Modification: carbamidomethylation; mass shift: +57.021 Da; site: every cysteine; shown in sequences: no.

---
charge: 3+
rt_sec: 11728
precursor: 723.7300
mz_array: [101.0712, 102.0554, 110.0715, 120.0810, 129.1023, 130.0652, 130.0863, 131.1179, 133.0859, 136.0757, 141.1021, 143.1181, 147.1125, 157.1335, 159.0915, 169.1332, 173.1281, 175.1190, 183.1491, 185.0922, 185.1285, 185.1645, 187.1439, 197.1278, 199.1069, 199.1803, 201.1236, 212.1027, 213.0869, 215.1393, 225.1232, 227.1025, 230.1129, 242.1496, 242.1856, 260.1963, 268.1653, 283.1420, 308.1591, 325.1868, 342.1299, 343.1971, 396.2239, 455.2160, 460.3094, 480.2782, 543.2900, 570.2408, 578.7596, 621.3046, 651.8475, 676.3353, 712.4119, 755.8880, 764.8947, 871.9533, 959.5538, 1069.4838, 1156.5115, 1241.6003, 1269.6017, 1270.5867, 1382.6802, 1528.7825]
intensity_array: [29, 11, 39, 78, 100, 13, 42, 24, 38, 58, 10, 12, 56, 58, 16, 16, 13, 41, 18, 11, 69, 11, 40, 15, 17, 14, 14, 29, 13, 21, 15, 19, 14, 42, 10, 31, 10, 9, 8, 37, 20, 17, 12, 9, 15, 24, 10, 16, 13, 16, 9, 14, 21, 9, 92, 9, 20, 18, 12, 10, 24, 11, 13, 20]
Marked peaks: y(1) +K = 147.1125, y(2) +L = 260.1963, y(3)++ +L = 187.1439, y(4) +S = 460.3094, y(8) = 959.5538, y(8)++ = 480.2782, y(11)++ +DLD = 651.8475, y(13) +PE = 1528.7825, y(13)++ = 764.8947, y(15)++ +TI = 871.9533, b(2) +LA = 185.1285, y(1)-H2O = 129.1023, y(1)-NH3 = 130.0863, y(2)-H2O = 242.1856, y(13)-H2O++ = 755.8880, a(2) = 157.1335, int. LQT-H2O = 325.1868, int. PED = 342.1299, int. LQT = 343.1971, int. IPED = 455.2160, int. PEDLD = 570.2408, imm Q = 101.0712, imm E = 102.0554
Proposed peptide: LALQTIPEDLDLRDDSLLK via the M+1 peak
Probability: 0.75
Competing matches: LALQ(deam)TIPEDLDLRDDSLLK, probability 0.15
The extra dalton could be deamidation or an isotope peak.
Measured neutral mass: 2168.168 Da (M+1 peak)

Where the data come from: The sample under study is from Homo sapiens. Conditions of this sample: material: primary fibroblasts; treatment: untreated control; extract: cytoplasmic fraction; method: LC-MS/MS data-dependent, Q Exactive, label-free. Enzymatic digestion was performed using trypsin. The fragments were produced by HCD.